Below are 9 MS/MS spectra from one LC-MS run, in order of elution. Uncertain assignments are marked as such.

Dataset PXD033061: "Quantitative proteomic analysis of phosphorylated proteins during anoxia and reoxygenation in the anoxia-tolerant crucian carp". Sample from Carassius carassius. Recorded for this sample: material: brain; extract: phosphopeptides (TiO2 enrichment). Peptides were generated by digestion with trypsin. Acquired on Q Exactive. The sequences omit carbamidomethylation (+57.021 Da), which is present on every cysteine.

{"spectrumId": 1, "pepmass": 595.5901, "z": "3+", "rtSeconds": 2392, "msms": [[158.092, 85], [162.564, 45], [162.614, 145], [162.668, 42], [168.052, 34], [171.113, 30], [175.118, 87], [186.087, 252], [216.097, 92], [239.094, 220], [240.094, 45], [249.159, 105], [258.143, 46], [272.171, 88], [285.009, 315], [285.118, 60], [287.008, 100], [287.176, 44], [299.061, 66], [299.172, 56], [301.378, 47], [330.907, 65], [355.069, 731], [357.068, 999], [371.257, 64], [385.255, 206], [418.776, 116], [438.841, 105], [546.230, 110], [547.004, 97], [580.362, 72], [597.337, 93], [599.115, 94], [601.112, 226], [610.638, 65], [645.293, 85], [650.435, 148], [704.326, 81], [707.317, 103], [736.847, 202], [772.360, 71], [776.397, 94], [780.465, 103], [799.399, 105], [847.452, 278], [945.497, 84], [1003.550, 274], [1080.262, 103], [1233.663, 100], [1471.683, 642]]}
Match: SQS(+79.97)LSCDKDSPDLPR (90%)
Modifications: phosphorylation on S3
Molecular formula: C68H114N21O31PS
Share of listed intensity explained: 21%
Bonds covered: 7 of 14
Peak annotations: 158.092 [y1-NH3], 175.118 [y1], 216.097 [b2], 272.171 [y2], 285.118 [b3-H3PO4], 299.172 [y5++], 385.255 [y3], 597.337 [y5], 645.293 [y11++], 799.399 [y7], 1471.683 [y13-H3PO4]

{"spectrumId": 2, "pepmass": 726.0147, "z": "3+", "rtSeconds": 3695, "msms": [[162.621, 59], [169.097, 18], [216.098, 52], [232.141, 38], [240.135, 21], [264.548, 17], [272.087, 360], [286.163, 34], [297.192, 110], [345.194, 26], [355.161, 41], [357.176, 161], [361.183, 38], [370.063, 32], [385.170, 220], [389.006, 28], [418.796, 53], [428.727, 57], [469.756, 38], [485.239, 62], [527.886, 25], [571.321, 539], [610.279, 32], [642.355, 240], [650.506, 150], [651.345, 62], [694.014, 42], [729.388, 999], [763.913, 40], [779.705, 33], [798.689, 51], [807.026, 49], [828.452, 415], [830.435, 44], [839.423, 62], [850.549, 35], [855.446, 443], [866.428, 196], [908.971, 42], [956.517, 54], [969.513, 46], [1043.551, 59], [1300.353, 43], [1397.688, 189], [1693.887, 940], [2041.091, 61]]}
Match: S(+79.97)DSLPAKPEQSQVSAPLEGR (70%) / SDS(+79.97)LPAKPEQSQVSAPLEGR (25%)
These differ only in where the modification sits.
Peak annotations under the best match: 169.097 [internal-PA], 216.098 [internal-QS], 232.141 [y2], 272.087 [b3-H3PO4], 286.163 [y5++], 297.192 [internal-PAK], 355.161 [internal-PEQ], 361.183 [y3], 370.063 [b3], 385.170 [b4-H3PO4], 469.756 [y9-H2O++], 571.321 [y5], 642.355 [y6], 651.345 [internal-PAKPEQ], 729.388 [y7], 828.452 [y8], 956.517 [y9], 1043.551 [y10], 1397.688 [y13], 1693.887 [y16]

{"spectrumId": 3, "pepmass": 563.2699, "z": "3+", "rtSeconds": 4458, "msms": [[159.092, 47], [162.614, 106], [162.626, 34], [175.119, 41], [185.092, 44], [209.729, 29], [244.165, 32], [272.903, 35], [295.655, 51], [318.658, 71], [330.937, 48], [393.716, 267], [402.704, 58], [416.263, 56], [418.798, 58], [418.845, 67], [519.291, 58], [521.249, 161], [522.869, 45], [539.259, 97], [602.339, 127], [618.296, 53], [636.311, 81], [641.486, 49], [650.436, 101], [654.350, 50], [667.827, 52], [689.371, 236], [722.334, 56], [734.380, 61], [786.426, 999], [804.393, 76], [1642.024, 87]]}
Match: ESRPS(+79.97)PPAPSWLQR (85%) / ES(+79.97)RPSPPAPSWLQR (15%)
These differ only in where the modification sits.
Modifications: phosphorylation on S5
Molecular formula: C71H111N22O24P
Share of listed intensity explained: 64%
Bonds covered: 5 of 13
Peak annotations under the best match: 159.092 [imm. W], 175.119 [y1], 185.092 [internal-PS], 318.658 [b6-H3PO4++], 393.716 [y6++], 402.704 [b8-H3PO4++], 416.263 [y3], 539.259 [b5-H3PO4], 602.339 [y4], 636.311 [b6-H3PO4], 689.371 [y5], 786.426 [y6], 804.393 [b8-H3PO4]

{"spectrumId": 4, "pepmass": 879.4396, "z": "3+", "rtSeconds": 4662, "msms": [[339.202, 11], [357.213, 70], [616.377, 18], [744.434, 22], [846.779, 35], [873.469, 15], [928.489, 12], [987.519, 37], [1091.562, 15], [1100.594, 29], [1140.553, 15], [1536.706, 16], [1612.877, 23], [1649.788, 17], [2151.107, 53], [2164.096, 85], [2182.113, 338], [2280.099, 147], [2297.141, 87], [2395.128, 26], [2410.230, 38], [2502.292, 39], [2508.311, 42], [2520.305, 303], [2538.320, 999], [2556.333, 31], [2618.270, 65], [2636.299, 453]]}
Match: KLDPTQS(+79.97)SSRENLLNEQGSIALR (30%) / KLDPTQSS(+79.97)SRENLLNEQGSIALR (30%) / KLDPTQSSS(+79.97)RENLLNEQGSIALR (25%)
These differ only in where the modification sits.
Peak annotations under the best match: 339.202 [b3-H2O], 357.213 [b3], 616.377 [y6], 744.434 [y7], 846.779 [parent-H3PO4+++], 873.469 [y8], 928.489 [y17-H3PO4++], 987.519 [y9], 1091.562 [y20-H3PO4++], 1100.594 [y10], 1140.553 [y20++], 1536.706 [b13], 1612.877 [y14], 1649.788 [b14], 2182.113 [y20-H3PO4], 2280.099 [y20], 2297.141 [y21-H3PO4], 2395.128 [y21], 2410.230 [y22-H3PO4], 2636.299 [parent]

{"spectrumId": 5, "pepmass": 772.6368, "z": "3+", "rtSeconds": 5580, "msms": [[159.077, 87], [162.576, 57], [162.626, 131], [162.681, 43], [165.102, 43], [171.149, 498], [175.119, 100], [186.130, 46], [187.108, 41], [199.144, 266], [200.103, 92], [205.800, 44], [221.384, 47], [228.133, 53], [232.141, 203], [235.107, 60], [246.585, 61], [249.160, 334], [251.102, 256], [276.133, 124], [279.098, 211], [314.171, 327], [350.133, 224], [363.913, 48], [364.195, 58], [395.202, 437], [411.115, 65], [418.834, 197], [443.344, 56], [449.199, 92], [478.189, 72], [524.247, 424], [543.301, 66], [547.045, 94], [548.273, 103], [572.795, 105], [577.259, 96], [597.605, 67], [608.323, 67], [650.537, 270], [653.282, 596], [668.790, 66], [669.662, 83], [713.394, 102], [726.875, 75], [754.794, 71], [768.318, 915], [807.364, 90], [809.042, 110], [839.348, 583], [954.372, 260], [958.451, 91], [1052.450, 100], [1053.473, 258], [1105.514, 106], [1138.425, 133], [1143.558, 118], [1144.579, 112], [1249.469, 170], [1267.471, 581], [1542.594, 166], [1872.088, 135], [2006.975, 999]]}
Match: VVDYAQFQES(+79.97)DDADEEYGR (99%)
Modifications: phosphorylation on S10
Molecular formula: C95H135N24O42P
Share of listed intensity explained: 58%
Bonds covered: 11 of 18
Peak annotations: 171.149 [a2], 175.119 [y1], 199.144 [b2], 200.103 [internal-AQ], 232.141 [y2], 235.107 [internal-YA], 251.102 [internal-DY-CO], 276.133 [internal-QF], 279.098 [internal-DY], 314.171 [b3], 350.133 [internal-DYA], 395.202 [y3], 449.199 [internal-VDYA], 478.189 [internal-DYAQ], 524.247 [y4], 548.273 [b5], 653.282 [y5], 768.318 [y6], 839.348 [y7], 954.372 [y8], 1138.425 [y10-H3PO4], 1267.471 [y11-H3PO4], 1542.594 [y13-H3PO4]

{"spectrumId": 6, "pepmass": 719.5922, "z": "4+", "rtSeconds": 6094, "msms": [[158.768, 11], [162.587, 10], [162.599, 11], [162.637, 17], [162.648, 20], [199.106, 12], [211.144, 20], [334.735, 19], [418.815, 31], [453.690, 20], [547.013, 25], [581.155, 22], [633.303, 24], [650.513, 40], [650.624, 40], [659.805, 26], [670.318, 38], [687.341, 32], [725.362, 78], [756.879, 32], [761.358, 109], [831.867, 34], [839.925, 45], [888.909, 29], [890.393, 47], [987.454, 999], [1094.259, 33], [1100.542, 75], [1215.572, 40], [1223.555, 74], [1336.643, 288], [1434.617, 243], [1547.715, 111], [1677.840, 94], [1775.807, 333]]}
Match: IPMNKS(+79.97)HNDFVAILDLPEGEHQYK (90%)
Modifications: phosphorylation on S6
Molecular formula: C125H192N33O41PS
Share of listed intensity explained: 81%
Bonds covered: 9 of 23
Peak annotations: 211.144 [b2], 633.303 [b11-H3PO4++], 725.362 [b13-H3PO4++], 756.879 [y13++], 761.358 [y6], 890.393 [y7], 987.454 [y8], 1100.542 [y9], 1215.572 [y10], 1336.643 [b12-H3PO4], 1434.617 [b12], 1547.715 [b13], 1677.840 [b15-H3PO4], 1775.807 [b15]

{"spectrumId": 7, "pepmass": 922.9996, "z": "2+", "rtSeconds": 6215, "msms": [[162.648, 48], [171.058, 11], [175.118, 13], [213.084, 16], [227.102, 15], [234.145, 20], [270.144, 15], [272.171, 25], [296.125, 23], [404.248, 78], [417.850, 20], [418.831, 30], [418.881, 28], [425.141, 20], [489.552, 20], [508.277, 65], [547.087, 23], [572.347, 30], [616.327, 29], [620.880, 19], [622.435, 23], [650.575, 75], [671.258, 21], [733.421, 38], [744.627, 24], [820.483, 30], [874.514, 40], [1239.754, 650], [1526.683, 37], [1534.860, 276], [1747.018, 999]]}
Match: LVS(+79.97)PEPPPKGFLVIGSK (90%)
Modifications: phosphorylation on S3
Molecular formula: C84H138N19O25P
Share of listed intensity explained: 42%
Bonds covered: 5 of 16
Peak annotations: 227.102 [internal-PE], 234.145 [y2], 404.248 [y4], 508.277 [b5-H3PO4], 733.421 [y14++], 820.483 [y8], 1239.754 [y12], 1534.860 [y15-H3PO4]

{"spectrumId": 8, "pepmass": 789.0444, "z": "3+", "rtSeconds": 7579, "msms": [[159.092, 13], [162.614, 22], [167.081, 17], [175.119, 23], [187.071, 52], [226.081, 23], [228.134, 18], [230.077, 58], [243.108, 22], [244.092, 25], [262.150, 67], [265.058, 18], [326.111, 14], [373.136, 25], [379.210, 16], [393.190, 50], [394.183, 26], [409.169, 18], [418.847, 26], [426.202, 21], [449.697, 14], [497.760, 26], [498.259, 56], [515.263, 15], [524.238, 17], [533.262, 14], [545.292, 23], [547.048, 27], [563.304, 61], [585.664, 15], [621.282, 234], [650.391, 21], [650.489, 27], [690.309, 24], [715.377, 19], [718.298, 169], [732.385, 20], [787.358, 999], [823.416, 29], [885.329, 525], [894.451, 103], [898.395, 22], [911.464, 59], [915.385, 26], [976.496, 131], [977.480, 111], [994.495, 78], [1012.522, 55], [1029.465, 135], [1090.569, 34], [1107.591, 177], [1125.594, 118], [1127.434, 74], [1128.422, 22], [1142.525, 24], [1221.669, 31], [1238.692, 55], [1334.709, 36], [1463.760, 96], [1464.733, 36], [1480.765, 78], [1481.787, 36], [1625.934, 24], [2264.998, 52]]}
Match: QGAIYHGLATLLNQPS(+79.97)PMMSR (99%)
Modifications: phosphorylation on S16
Molecular formula: C99H162N29O32PS2
Share of listed intensity explained: 75%
Bonds covered: 11 of 20
Peak annotations: 175.119 [y1], 228.134 [internal-LN], 243.108 [internal-NQ], 262.150 [y2], 265.058 [internal-PS(+79.97)], 379.210 [internal-HGLA], 393.190 [y3], 394.183 [y7-H3PO4++], 497.760 [b10-H2O++], 498.259 [b10-NH3++], 515.263 [b5-H2O], 524.238 [y4], 533.262 [b5], 563.304 [b11++], 621.282 [y5], 690.309 [y6-H3PO4], 732.385 [b14-NH3++], 787.358 [y7-H3PO4], 823.416 [b8-NH3], 885.329 [y7], 894.451 [b9-NH3], 911.464 [b9], 994.495 [b10-H2O], 1012.522 [b10], 1029.465 [y9-H3PO4], 1107.591 [b11-H2O], 1125.594 [b11], 1127.434 [y9], 1142.525 [y10-H3PO4], 1221.669 [b12-NH3], 1238.692 [b12], 1334.709 [b13-H2O], 1463.760 [b14-NH3], 1480.765 [b14]

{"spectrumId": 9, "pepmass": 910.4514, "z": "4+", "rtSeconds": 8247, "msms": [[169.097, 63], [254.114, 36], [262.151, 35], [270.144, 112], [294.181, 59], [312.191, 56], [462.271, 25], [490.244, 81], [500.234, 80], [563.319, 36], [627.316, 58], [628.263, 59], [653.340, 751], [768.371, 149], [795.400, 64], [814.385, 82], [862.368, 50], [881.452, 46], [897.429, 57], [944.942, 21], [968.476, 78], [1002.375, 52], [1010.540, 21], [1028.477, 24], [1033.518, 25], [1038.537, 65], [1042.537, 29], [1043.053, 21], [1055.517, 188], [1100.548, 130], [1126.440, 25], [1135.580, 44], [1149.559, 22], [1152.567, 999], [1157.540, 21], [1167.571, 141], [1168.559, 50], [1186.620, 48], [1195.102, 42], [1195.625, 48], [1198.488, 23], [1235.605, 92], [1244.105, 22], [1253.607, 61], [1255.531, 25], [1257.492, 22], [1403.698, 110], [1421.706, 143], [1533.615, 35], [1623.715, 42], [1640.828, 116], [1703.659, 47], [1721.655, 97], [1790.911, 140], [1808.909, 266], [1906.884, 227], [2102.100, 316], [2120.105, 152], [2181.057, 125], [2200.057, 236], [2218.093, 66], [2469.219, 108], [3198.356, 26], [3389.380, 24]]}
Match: ESQLSHIKDEPPPLS(+79.97)PAPLTPATPSSLDPFFSR (85%)
Modifications: phosphorylation on S15
Molecular formula: C161H249N40O54P
Share of listed intensity explained: 75%
Bonds covered: 14 of 32
Peak annotations: 169.097 [internal-PA], 262.151 [y2], 270.144 [internal-TPA], 294.181 [internal-PLT-H2O], 312.191 [internal-PLT], 500.234 [internal-PSSLD], 627.316 [y11++], 653.340 [y5], 768.371 [y6], 795.400 [b7], 881.452 [y7], 944.942 [b17-H2O++], 968.476 [y8], 1038.537 [b9], 1055.517 [y9], 1100.548 [b20-H2O++], 1149.559 [b10-H2O], 1152.567 [y10], 1167.571 [b10], 1195.102 [b23-H3PO4++], 1235.605 [y11-H2O], 1244.105 [b23++], 1253.607 [y11], 1403.698 [y13-H2O], 1421.706 [y13], 1640.828 [b15-H3PO4], 1808.909 [b17-H3PO4], 1906.884 [b17], 2120.105 [b20-H3PO4], 2181.057 [y20], 2200.057 [b20-H2O], 2218.093 [b20], 2469.219 [b23-H2O]